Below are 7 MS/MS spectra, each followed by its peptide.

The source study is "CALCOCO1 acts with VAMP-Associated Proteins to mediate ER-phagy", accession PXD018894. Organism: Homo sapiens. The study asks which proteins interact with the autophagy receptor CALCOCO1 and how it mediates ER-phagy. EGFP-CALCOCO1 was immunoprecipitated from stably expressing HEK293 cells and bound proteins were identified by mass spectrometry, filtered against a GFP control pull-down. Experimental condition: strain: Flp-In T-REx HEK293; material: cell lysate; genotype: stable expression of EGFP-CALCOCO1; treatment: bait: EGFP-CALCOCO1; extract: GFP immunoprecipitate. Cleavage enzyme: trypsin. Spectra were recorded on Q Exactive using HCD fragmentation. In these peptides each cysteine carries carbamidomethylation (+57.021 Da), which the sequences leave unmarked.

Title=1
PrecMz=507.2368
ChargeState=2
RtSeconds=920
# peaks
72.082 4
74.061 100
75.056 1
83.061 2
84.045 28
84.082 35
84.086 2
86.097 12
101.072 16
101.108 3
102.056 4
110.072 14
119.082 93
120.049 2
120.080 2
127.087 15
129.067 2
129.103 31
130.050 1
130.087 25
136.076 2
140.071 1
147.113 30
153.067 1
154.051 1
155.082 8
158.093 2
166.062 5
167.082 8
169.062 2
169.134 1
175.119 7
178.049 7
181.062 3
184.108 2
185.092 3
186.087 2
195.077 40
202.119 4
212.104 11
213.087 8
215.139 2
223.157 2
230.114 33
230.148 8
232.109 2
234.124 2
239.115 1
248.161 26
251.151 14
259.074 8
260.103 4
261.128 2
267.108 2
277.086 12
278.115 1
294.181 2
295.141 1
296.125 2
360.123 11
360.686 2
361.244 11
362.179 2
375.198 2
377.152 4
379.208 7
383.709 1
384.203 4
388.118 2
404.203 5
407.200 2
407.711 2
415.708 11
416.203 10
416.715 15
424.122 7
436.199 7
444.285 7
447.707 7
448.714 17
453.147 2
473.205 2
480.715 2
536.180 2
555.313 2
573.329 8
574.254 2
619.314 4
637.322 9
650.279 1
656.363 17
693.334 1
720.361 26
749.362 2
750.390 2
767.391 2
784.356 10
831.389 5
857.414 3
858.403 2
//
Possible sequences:
#1 TQM[Oxidation]EM[Oxidation]LTK	near certain, 99%
Marked peaks: 147.113: y1, 248.161: y2, 361.244: y3, 637.322: y5, 784.356: y6, 230.114: b2, 377.152: b3, 129.103: y1-H2O, 130.087: y1-NH3, 230.148: y2-H2O, 444.285: y4-CH4SO, 573.329: y5-CH4SO, 619.314: y5-H2O, 720.361: y6-CH4SO, 447.707: y7-H2O++, 212.104: b2-H2O, 213.087: b2-NH3, 360.123: b3-NH3, 74.061: a1, 202.119: a2, 424.122: int. M[Oxidation]EM[Oxidation], 84.045: immonium E-H2O, 84.082: immonium K-NH3, 86.097: immonium L/I, 101.072: immonium Q, 101.108: immonium K, 102.056: immonium E

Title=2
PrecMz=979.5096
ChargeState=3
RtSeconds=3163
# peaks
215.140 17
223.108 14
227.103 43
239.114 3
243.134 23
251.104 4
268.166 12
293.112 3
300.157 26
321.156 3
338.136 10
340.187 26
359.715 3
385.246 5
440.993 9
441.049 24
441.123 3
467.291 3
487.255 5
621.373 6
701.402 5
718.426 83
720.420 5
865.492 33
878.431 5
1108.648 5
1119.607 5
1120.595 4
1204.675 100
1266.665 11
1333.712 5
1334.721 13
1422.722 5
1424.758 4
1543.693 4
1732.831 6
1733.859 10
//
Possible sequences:
#1 LEGLVLTHQQFSSYEPELFPGLIYR	very likely, 90%
Marked peaks: 621.373: y5, 718.426: y6, 359.715: y6++, 865.492: y7, 1204.675: y10, 1333.712: y11, 243.134: b2, 300.157: b3, 1119.607: b10, 1266.665: b11, 1732.831: b15, 321.156: y2-NH3, 701.402: y6-NH3, 1422.722: b13-H2O, 215.140: a2, 223.108: int. SY-CO, 227.103: int. EP, 239.114: int. TH, 251.104: int. SY, 268.166: int. PGL, 293.112: int. YE, 338.136: int. SSY, 340.187: int. PEL, 487.255: int. PELF

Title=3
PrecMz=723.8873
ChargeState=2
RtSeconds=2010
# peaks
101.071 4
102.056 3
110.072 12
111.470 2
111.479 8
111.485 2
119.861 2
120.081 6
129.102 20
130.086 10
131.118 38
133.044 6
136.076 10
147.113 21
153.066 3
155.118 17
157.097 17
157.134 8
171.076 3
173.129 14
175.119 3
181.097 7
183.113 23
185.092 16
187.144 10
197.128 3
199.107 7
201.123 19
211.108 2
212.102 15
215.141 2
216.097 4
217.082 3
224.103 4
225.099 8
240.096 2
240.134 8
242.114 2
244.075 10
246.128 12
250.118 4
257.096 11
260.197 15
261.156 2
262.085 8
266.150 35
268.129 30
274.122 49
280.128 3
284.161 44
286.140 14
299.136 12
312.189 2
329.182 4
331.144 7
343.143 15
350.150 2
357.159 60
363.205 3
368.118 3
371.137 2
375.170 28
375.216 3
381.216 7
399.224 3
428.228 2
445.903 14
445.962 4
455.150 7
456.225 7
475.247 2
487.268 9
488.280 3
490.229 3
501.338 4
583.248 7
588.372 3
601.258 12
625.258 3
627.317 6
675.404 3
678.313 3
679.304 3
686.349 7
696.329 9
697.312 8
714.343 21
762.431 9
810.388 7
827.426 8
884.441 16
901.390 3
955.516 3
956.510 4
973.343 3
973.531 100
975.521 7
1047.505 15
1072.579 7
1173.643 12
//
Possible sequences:
#1 ICTVPNSSSQLIK	near certain, 99%
Marked peaks: 147.113: y1, 260.197: y2, 501.338: y4, 588.372: y5, 675.404: y6, 762.431: y7, 973.531: y9, 487.268: y9++, 1173.643: y11, 274.122: b2, 375.170: b3, 129.102: y1-H2O, 130.086: y1-NH3, 955.516: y9-H2O, 956.510: y9-NH3, 357.159: b3-H2O, 456.225: b4-H2O, 246.128: a2, 299.136: int. PNS, 329.182: int. SQL, 601.258: int. PNSSSQ, 101.071: immonium Q, 133.044: immonium C(cam)

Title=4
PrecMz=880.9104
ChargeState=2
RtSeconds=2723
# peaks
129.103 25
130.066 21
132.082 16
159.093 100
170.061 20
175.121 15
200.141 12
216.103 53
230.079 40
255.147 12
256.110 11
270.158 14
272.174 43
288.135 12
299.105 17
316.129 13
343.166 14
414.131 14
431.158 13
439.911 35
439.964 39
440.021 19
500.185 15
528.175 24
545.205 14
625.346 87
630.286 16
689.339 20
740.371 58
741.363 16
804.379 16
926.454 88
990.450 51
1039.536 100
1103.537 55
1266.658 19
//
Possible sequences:
#1 WEDNIIWDAQAM[Oxidation]PR	near certain, 99%
Marked peaks: 175.121: y1, 272.174: y2, 689.339: y6, 804.379: y7, 990.450: y8, 1103.537: y9, 316.129: b2, 431.158: b3, 545.205: b4, 255.147: y2-NH3, 625.346: y6-CH4SO, 740.371: y7-CH4SO, 926.454: y8-CH4SO, 1039.536: y9-CH4SO, 528.175: b4-NH3, 288.135: a2, 343.166: int. DNI, 159.093: immonium W

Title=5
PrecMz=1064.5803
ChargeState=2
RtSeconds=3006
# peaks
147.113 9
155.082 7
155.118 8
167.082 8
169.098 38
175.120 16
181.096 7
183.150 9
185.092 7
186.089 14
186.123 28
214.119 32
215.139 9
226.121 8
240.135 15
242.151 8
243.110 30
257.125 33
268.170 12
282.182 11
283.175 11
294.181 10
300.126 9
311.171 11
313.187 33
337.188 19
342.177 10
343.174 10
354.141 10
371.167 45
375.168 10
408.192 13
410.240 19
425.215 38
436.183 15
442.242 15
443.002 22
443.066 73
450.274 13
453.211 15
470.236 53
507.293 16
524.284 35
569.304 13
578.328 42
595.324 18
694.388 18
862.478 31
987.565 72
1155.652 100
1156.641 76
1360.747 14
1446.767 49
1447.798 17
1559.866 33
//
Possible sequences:
#1 AGQNVVLSGFPAPALQANVFK	near certain, 99%
Marked peaks: 147.113: y1, 294.181: y2, 507.293: y4, 578.328: y5, 987.565: y9, 1155.652: y11, 1446.767: y14, 1559.866: y15, 257.125: b3, 371.167: b4, 470.236: b5, 569.304: b6, 354.141: b4-NH3, 453.211: b5-NH3, 343.174: a4, 442.242: a5, 240.135: int. APA, 282.182: int. PAL, 313.187: int. NVV, 337.188: int. PAPA, 342.177: int. QNV, 410.240: int. PALQ, 450.274: int. PAPAL, 595.324: int. PALQAN

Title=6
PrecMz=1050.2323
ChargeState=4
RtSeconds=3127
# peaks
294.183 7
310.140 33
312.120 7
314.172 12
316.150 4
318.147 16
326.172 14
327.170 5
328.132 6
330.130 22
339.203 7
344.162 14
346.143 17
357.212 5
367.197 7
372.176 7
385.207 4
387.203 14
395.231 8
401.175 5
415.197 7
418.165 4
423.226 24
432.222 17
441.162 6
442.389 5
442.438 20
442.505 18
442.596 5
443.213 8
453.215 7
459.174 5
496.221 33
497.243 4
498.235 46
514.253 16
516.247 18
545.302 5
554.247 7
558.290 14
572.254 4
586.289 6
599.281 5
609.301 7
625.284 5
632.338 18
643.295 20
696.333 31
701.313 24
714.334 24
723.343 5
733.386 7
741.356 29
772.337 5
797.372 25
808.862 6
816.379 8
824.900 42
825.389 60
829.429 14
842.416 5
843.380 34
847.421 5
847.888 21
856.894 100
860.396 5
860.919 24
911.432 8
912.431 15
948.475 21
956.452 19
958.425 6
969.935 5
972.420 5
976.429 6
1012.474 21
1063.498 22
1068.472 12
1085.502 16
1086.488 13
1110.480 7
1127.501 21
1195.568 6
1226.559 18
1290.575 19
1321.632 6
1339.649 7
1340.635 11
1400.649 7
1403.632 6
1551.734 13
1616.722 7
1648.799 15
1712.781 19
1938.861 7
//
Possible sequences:
#1 EAALEEAELESLDPM[Oxidation]TPGPYTPQPPDLYDTNTSLSM[Oxidation]SR	very likely, 90%
Marked peaks: 496.221: y4, 609.301: y5, 696.333: y6, 797.372: y7, 911.432: y8, 1012.474: y9, 1127.501: y10, 1290.575: y11, 1403.632: y12, 1712.781: y15, 856.894: y15++, 385.207: b4, 514.253: b5, 643.295: b6, 714.334: b7, 843.380: b8, 956.452: b9, 1085.502: b10, 1400.649: b13, 432.222: y4-CH4SO, 545.302: y5-CH4SO, 632.338: y6-CH4SO, 733.386: y7-CH4SO, 948.475: y9-CH4SO, 498.235: y9-NH3++, 1063.498: y10-CH4SO, 1110.480: y10-NH3, 1226.559: y11-CH4SO, 1339.649: y12-CH4SO, 1551.734: y14-CH4SO, 824.900: y15-CH4SO++, 847.888: y15-H2O++, 367.197: b4-H2O, 625.284: b6-H2O, 357.212: a4, 310.140: int. PPD, 312.120: int. EEA-H2O, 314.172: int. ALE, 316.150: int. SLD, 318.147: int. GPY, 326.172: int. LDP, 327.170: int. TPQ, 328.132: int. PM[Oxidation]T-H2O, 330.130: int. EEA, 346.143: int. PM[Oxidation]T, 372.176: int. LEE, 415.197: int. PGPY, 423.226: int. PPDL, 443.213: int. ALEE, 459.174: int. EEAE, 516.247: int. PGPYT, 586.289: int. PPDLY, 701.313: int. PPDLYD

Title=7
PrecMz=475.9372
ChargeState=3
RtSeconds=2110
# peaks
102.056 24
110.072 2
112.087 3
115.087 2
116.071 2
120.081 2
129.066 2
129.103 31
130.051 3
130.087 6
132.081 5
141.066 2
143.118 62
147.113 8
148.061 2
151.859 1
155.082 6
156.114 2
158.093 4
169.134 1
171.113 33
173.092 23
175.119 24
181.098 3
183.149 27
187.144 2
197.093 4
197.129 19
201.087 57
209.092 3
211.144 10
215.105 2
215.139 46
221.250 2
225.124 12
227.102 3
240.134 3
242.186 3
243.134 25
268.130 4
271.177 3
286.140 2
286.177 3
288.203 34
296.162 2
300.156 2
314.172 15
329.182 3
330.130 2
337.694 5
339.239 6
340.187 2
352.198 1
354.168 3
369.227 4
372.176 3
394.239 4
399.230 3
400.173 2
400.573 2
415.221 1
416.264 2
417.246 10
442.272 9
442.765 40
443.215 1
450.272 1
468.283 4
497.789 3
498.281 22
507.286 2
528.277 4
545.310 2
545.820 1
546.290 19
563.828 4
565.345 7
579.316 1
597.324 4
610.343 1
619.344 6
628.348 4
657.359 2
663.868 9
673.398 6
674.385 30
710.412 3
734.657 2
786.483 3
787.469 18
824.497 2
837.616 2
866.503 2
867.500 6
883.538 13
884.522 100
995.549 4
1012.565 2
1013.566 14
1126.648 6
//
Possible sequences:
#1 ADILEMTVKHLR	very likely, 90%
Marked peaks: 175.119: y1, 288.203: y2, 884.522: y7, 442.765: y7++, 1013.566: y8, 507.286: y8++, 1126.648: y9, 563.828: y9++, 300.156: b3, 158.093: y1-NH3, 271.177: y2-NH3, 866.503: y7-H2O, 867.500: y7-NH3, 995.549: y8-H2O, 498.281: y8-H2O++, 102.056: immonium E, 110.072: immonium H, 112.087: immonium R-NH3